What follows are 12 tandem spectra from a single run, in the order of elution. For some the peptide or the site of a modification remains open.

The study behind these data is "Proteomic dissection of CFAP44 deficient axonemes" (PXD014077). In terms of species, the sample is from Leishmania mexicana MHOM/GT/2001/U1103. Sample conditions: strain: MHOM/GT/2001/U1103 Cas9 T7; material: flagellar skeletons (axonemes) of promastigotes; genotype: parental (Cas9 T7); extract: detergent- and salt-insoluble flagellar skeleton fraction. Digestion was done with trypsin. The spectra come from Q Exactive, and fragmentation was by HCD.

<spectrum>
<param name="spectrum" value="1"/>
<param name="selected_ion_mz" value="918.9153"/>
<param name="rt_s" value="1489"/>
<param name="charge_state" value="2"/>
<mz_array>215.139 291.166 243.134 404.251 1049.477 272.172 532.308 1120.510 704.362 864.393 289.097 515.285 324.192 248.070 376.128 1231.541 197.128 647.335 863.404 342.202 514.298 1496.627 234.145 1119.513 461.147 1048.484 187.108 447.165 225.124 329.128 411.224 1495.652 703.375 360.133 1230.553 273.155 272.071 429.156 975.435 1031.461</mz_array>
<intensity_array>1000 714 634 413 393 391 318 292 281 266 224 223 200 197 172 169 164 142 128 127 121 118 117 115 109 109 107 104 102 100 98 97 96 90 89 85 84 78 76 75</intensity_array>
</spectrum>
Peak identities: 234.145 is y(2) +SK | 291.166 is y(3) +G | 404.251 is y(4) +I | 532.308 is y(5) +Q | 647.335 is y(6) +N[Deamidated] | 704.362 is y(7) +G | 864.393 is y(8) +C[Carbamidomethyl] | 1049.477 is y(10) +GQ | 1120.510 is y(11) +A | 243.134 is b(2) +EI | 342.202 is b(3) +V | 273.155 is y(3)-H2O | 514.298 is y(5)-H2O | 515.285 is y(5)-NH3 | 1031.461 is y(10)-H2O | 1230.553 is y(12)-H2O | 1231.541 is y(12)-NH3 | 225.124 is b(2)-H2O | 324.192 is b(3)-H2O | 411.224 is b(4)-H2O | 215.139 is a(2) | 187.108 is int(VS) | 248.070 is int(SC[Carbamidomethyl]) | 289.097 is int(C[Carbamidomethyl]Q) | 360.133 is int(C[Carbamidomethyl]QA) | 376.128 is int(SC[Carbamidomethyl]Q) | 447.165 is int(SC[Carbamidomethyl]QA) | 461.147 is int(QC[Carbamidomethyl]GN[Deamidated])
Putative IDs:
  EIVSC[Carbamidomethyl]QAGQC[Carbamidomethyl]GN[Deamidated]QIGSK (very high)
Mods: carbamidomethylation on C5, carbamidomethylation on C10 and deamidation on N12; Theoretical neutral mass: 1835.8142 Da; Share of listed intensity explained: 82%; Bonds covered: 11 of 16; Measured neutral mass: 1835.816 Da

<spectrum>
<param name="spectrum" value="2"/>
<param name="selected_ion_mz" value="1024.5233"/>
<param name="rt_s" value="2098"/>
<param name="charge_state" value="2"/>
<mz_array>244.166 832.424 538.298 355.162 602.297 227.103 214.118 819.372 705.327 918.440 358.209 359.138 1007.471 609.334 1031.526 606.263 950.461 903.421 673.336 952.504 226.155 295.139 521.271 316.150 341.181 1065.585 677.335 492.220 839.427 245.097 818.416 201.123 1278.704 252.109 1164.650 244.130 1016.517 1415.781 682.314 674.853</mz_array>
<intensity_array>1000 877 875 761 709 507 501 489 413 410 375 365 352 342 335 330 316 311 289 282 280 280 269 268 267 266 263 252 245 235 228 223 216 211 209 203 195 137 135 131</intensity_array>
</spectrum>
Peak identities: 244.166 is y(2) +PK | 358.209 is y(3) +N | 602.297 is y(5) +PM[Oxidation] | 673.336 is y(6) +A | 903.421 is y(8) +TE | 1016.517 is y(9) +L | 214.118 is b(2) +VN | 705.327 is b(6) | 819.372 is b(7) +N | 918.440 is b(8) +V | 1031.526 is b(9) +L | 226.155 is y(2)-H2O | 341.181 is y(3)-NH3 | 538.298 is y(5)-CH4SO | 609.334 is y(6)-CH4SO | 839.427 is y(8)-CH4SO | 952.504 is y(9)-CH4SO | 1065.585 is y(10)-CH4SO | 1278.704 is y(12)-CH4SO | 677.335 is a(6) | 355.162 is int(PEQ) | 359.138 is int(PM[Oxidation]N) | 492.220 is int(PEQH) | 606.263 is int(PEQHN)
Putative IDs:
  VNPEQHNVLLTEAPM[Oxidation]NPK picked at isotope +1 (very high)
Mods: oxidation on M15; Theoretical neutral mass: 2046.0204 Da; Share of listed intensity explained: 68%; Bonds covered: 10 of 17; Measured neutral mass: 2047.032 Da (M+1 peak)

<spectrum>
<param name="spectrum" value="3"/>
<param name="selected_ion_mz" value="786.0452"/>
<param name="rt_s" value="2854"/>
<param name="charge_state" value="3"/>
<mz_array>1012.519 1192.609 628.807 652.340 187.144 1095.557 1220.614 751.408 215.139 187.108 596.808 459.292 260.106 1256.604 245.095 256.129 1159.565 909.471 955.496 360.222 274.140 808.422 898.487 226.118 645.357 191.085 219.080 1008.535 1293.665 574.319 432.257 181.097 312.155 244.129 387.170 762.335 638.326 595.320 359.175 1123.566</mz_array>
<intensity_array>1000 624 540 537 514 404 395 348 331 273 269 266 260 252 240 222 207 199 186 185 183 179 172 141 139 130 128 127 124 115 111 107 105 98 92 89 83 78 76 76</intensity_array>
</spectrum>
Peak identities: 360.222 is y(4) | 459.292 is y(5) +V | 574.319 is y(6) +D | 645.357 is y(7) +A | 808.422 is y(8) +Y | 909.471 is y(9) +T | 1008.535 is y(10) +V | 1123.566 is y(11) +D | 1220.614 is y(12) +P | 187.108 is b(2) +SV | 274.140 is b(3) +S | 256.129 is b(3)-H2O | 387.170 is b(4)-H2O | 312.155 is int(PDV) | 359.175 is int(MQV)
Putative IDs:
  SVSMMQVEDKPDVTYADVGGVK picked at isotope +1 (very high)
Mods: none; Theoretical neutral mass: 2354.1134 Da; Share of listed intensity explained: 27%; Bonds covered: 11 of 21; Measured neutral mass: 2355.114 Da (M+1 peak)

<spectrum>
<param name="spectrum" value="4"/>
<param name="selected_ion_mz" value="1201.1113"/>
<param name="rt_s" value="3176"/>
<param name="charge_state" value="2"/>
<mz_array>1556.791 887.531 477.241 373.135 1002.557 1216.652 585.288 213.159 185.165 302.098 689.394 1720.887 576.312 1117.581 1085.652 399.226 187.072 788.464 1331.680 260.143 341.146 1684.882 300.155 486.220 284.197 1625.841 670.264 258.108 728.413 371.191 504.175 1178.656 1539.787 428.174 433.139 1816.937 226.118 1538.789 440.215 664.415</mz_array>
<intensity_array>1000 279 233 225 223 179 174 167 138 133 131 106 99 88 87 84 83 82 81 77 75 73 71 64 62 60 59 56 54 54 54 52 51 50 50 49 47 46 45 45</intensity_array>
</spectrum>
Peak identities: 477.241 is y(5) | 576.312 is y(6) +V | 689.394 is y(7) +L | 788.464 is y(8) +V | 887.531 is y(9) +V | 1002.557 is y(10) +D | 1117.581 is y(11) +D | 1216.652 is y(12) +V | 1331.680 is y(13) +D | 1556.791 is y(15) +PQ | 1684.882 is y(16) +K | 213.159 is b(2) +VL | 284.197 is b(3) +A | 399.226 is b(4) +D | 585.288 is b(6) +AD | 1538.789 is y(15)-H2O | 185.165 is a(2) | 187.072 is int(AD) | 226.118 is int(PQ) | 258.108 is int(ADA) | 260.143 is int(MK) | 300.155 is int(LAD) | 302.098 is int(DAD) | 341.146 is int(PQD) | 371.191 is int(LADA) | 373.135 is int(ADAD) | 433.139 is int(DADM) | 440.215 is int(PQDV) | 670.264 is int(PQDVDD) | 1539.787 is y(15)-H2O M+1
Putative IDs:
  VLADADMKPQDVDDVVLVGGSTR picked at isotope +1 (very high)
Mods: none; Theoretical neutral mass: 2399.2002 Da; Share of listed intensity explained: 87%; Bonds covered: 15 of 22; Measured neutral mass: 2400.208 Da (M+1 peak)

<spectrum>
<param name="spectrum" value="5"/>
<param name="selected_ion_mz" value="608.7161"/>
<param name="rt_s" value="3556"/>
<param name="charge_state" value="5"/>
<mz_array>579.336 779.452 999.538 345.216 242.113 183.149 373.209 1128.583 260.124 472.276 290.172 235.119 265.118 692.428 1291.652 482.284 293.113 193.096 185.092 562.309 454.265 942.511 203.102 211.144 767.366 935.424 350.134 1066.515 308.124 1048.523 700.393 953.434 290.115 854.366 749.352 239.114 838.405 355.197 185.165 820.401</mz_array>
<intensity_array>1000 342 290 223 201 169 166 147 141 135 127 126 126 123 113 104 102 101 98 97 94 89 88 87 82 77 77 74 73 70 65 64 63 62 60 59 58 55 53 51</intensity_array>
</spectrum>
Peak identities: 482.284 is y(4) | 579.336 is y(5) +P | 290.172 is y(5)^2 | 692.428 is y(6) +L | 779.452 is y(7) +S | 942.511 is y(8) +Y | 999.538 is y(9) +G | 1128.583 is y(10) +E | 1291.652 is y(11) +Y | 203.102 is b(2) +TT | 260.124 is b(3) +G | 373.209 is b(4) +I | 472.276 is b(5) +V | 700.393 is b(7) +LD | 562.309 is y(5)-NH3 | 185.092 is b(2)-H2O | 242.113 is b(3)-H2O | 355.197 is b(4)-H2O | 454.265 is b(5)-H2O | 345.216 is a(4) | 183.149 is int(PI-CO) | 211.144 is int(PI) | 235.119 is int(PH) | 239.114 is int(TH) | 265.118 is int(YE-CO) | 290.115 is int(GYS-H2O) | 293.113 is int(YE) | 308.124 is int(GYS) | 350.134 is int(YEG)
Putative IDs:
  TTGIVLDAGDGVTHTVPIYEGYSLPHAVR picked at isotope +1 (high)
Mods: none; Theoretical neutral mass: 3037.5509 Da; Share of listed intensity explained: 86%; Bonds covered: 13 of 28; Measured neutral mass: 3038.544 Da (M+1 peak)

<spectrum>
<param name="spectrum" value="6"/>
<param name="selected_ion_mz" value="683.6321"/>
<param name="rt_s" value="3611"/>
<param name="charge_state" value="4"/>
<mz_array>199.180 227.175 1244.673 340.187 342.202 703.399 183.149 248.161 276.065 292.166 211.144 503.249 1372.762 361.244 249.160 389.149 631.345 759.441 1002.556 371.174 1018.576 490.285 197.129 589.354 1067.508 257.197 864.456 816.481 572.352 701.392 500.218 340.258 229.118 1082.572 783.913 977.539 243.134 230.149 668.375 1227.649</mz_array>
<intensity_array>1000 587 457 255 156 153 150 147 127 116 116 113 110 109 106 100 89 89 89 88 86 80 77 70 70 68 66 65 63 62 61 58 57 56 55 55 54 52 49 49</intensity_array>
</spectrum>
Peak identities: 248.161 is y(2) +TK | 361.244 is y(3) +L | 490.285 is y(4) +E | 589.354 is y(5) +V | 703.399 is y(6) +N | 816.481 is y(7) +I | 1018.576 is y(9) +TT | 1244.673 is y(11) +PE | 1372.762 is y(12) +K | 668.375 is y(17)^3 | 227.175 is b(2) +IL | 340.258 is b(3) +L | 230.149 is y(2)-H2O | 1227.649 is y(11)-NH3 | 199.180 is a(2) | 183.149 is int(PL-CO) | 211.144 is int(PL) | 229.118 is int(LD) | 243.134 is int(LE) | 257.197 is int(KK) | 276.065 is int(DC[Carbamidomethyl]) | 292.166 is int(YK) | 340.187 is int(PLE) | 342.202 is int(LLD) | 371.174 is int(C[Carbamidomethyl]PL) | 389.149 is int(LDC[Carbamidomethyl]) | 500.218 is int(C[Carbamidomethyl]PLE) | 503.249 is int(PLEY) | 631.345 is int(PLEYK) | 759.441 is int(PLEYKK)
Putative IDs:
  ILLLDC[Carbamidomethyl]PLEYKKPETTINVELTK picked at isotope +1 (very high)
Mods: carbamidomethylation on C6; Theoretical neutral mass: 2729.4925 Da; Share of listed intensity explained: 87%; Bonds covered: 12 of 22; Measured neutral mass: 2730.499 Da (M+1 peak)

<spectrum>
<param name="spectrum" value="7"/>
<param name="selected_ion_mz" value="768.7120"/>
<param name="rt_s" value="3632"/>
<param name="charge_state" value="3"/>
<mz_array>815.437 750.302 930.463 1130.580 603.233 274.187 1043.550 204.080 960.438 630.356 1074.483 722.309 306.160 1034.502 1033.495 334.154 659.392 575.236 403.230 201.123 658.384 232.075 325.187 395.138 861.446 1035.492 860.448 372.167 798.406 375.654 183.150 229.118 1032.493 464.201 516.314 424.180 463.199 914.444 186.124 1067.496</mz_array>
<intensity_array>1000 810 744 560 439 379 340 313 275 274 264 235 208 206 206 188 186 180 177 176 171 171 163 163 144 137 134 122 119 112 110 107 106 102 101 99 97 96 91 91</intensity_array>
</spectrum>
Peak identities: 274.187 is y(2) +VR | 403.230 is y(3) +E | 516.314 is y(4) +I | 630.356 is y(5) +N | 815.437 is y(7) +GQ | 930.463 is y(8) +D | 1043.550 is y(9) +L | 1130.580 is y(10) +S | 232.075 is b(2) +C[Carbamidomethyl]A | 395.138 is b(3) +Y | 603.233 is b(5) +AH | 750.302 is b(6) +F | 375.654 is b(6)^2 | 424.180 is b(7)^2 +P | 960.438 is b(8) +I | 1074.483 is b(9) +N | 798.406 is y(7)-NH3 | 204.080 is a(2) | 575.236 is a(5) | 722.309 is a(6) | 201.123 is int(SL) | 229.118 is int(LD) | 325.187 is int(PIN) | 372.167 is int(YAH)
Putative IDs:
  C[Carbamidomethyl]AYAHFPINVSLDGQNIEVR picked at isotope +1 (very high)
Mods: carbamidomethylation on C1; Theoretical neutral mass: 2302.1165 Da; Share of listed intensity explained: 76%; Bonds covered: 15 of 19; Measured neutral mass: 2303.114 Da (M+1 peak)

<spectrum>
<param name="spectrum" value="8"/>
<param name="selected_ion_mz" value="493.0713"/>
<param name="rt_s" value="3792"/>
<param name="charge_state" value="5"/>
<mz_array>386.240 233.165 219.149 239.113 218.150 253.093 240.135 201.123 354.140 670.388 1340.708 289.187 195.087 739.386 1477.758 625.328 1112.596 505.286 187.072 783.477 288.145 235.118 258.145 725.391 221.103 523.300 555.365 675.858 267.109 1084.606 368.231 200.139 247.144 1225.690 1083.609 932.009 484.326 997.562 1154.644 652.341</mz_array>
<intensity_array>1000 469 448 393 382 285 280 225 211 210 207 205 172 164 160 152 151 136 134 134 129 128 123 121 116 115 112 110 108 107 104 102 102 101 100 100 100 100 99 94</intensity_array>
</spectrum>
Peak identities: 218.150 is y(2) +AK | 289.187 is y(3) +A | 386.240 is y(4) +P | 523.300 is y(5) +H | 652.341 is y(6) +E | 932.009 is y(17)^2 | 200.139 is y(2)-H2O | 201.123 is y(2)-NH3 | 368.231 is y(4)-H2O | 725.391 is b(13)-H2O^2 | 233.165 is a(2) | 240.135 is int(PAA) | 354.140 is int(THD) | 484.326 is int(TILR)
Putative IDs:
  LFVTHDAATILRELEVEHPAAK picked at isotope +1 (high)
Mods: none; Theoretical neutral mass: 2459.3173 Da; Share of listed intensity explained: 46%; Bonds covered: 6 of 21; Measured neutral mass: 2460.320 Da (M+1 peak)

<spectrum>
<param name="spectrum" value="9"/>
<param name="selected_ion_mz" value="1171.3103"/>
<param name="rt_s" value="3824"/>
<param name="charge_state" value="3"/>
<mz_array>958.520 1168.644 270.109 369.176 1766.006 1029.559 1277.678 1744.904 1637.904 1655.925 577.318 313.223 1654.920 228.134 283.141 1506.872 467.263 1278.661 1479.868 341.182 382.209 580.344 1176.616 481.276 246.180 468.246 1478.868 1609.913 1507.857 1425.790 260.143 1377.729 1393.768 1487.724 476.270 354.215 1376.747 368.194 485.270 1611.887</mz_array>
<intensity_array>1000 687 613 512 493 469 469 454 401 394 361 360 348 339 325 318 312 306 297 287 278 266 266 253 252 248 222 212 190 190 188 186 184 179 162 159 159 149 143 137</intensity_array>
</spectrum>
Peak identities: 246.180 is y(2) +VK | 476.270 is y(4) +TE | 577.318 is y(5) +T | 958.520 is y(9) | 1029.559 is y(10) +A | 1176.616 is y(11) +F | 1277.678 is y(12) +T | 1376.747 is y(13) +V | 1744.904 is y(17) | 228.134 is b(3) +IGG | 1393.768 is b(15) | 1506.872 is b(16) +I | 1637.904 is b(17) +M | 1766.006 is b(18) +K | 481.276 is b(6)-H2O | 580.344 is b(7)-H2O | 1478.868 is a(16) | 1609.913 is a(17) | 260.143 is int(MK) | 270.109 is int(PGD) | 283.141 is int(PAN) | 369.176 is int(PGDV) | 382.209 is int(PANV) | 468.246 is int(PGDVV) | 1479.868 is a(16) M+1
Putative IDs:
  IGGIGTVPVGRVETGIMKPGDVVTFAPANVTTEVK picked at isotope +2 (high)
Mods: none; Theoretical neutral mass: 3508.8963 Da; Share of listed intensity explained: 68%; Bonds covered: 13 of 34; Measured neutral mass: 3510.909 Da (M+2 peak)

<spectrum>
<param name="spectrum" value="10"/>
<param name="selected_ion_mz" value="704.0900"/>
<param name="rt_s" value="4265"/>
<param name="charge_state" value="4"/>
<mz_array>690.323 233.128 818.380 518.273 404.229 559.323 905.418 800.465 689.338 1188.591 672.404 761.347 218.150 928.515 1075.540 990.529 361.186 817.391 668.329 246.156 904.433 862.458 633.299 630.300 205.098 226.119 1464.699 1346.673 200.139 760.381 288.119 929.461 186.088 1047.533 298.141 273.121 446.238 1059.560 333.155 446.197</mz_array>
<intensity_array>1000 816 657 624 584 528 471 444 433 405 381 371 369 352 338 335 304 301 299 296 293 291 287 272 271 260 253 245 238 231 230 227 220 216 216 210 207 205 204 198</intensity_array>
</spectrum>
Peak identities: 218.150 is y(2) +AK | 404.229 is y(3) +W | 518.273 is y(4) +N | 633.299 is y(5) +N[Deamidated] | 690.323 is y(6) +G | 818.380 is y(8) +GA | 905.418 is y(9) +S | 226.119 is b(3) +AGP | 200.139 is y(2)-H2O | 817.391 is b(8)-NH3 | 186.088 is int(GAG) | 273.121 is int(GQS) | 333.155 is int(FGQ) | 446.238 is int(GQLF)
Putative IDs:
  AGPYGQLFRPDNFIFGQSGAGN[Deamidated]NWAK (low)
  AGPYGQLFRPDNFIFGQSGAGNN[Deamidated]WAK (very low)
  AGPYGQLFRPDN[Deamidated]FIFGQSGAGNNWAK (very low)
Measured neutral mass: 2812.331 Da

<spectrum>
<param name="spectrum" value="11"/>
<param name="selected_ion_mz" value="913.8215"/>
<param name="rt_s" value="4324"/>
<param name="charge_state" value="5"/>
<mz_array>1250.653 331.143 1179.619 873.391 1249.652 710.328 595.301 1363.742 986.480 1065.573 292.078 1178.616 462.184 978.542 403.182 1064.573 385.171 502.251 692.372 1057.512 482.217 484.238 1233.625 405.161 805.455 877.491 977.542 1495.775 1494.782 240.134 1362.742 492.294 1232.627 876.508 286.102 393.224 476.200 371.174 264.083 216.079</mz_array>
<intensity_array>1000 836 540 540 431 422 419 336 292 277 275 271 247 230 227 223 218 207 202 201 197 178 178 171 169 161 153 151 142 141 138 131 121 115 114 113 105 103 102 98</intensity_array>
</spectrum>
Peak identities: 482.217 is y(3) +C[Carbamidomethyl]FR | 595.301 is y(4) +I | 710.328 is y(5) +D | 873.391 is y(6) +Y | 986.480 is y(7) +L | 1057.512 is y(8) +A | 403.182 is b(4) | 502.251 is b(5) +V | 385.171 is b(4)-H2O | 484.238 is b(5)-H2O | 405.161 is int(MC[Carbamidomethyl]I)
Putative IDs:
  VSDTVVEPYNTTLSVHQLVENSDESMC[Carbamidomethyl]IDNEALYDIC[Carbamidomethyl]FR picked at isotope +2 (low)
Measured neutral mass: 4564.071 Da (M+2 peak)

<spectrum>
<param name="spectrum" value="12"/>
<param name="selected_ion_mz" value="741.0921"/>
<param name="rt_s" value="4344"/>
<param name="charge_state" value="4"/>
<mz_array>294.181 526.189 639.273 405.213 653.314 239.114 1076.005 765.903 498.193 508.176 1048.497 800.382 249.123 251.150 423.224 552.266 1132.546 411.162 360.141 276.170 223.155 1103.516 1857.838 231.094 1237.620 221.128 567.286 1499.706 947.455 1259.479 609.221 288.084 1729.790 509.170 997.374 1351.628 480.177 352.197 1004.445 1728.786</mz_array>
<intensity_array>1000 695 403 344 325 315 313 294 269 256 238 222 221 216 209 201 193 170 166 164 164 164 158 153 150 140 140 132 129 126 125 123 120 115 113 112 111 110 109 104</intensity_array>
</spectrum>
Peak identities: 294.181 is y(2) +FK | 423.224 is y(3) +E | 552.266 is y(4) +E | 653.314 is y(5) +T | 800.382 is y(6) +F | 947.455 is y(7) +F | 1048.497 is y(8) +T | 765.903 is y(12)^2 | 1076.005 is y(18)^2 | 1132.546 is y(19)^2 +L | 276.170 is y(2)-H2O | 405.213 is y(3)-H2O | 288.084 is int(N[Deamidated]GD) | 352.197 is int(THL) | 360.141 is int(TEE) | 411.162 is int(GDTH)
Putative IDs:
  ATN[Deamidated]GDTHLGGEDFDNRLVTFFTEEFK (high)
Mods: deamidation on N3; Theoretical neutral mass: 2960.3464 Da; Share of listed intensity explained: 48%; Bonds covered: 10 of 25; Measured neutral mass: 2960.339 Da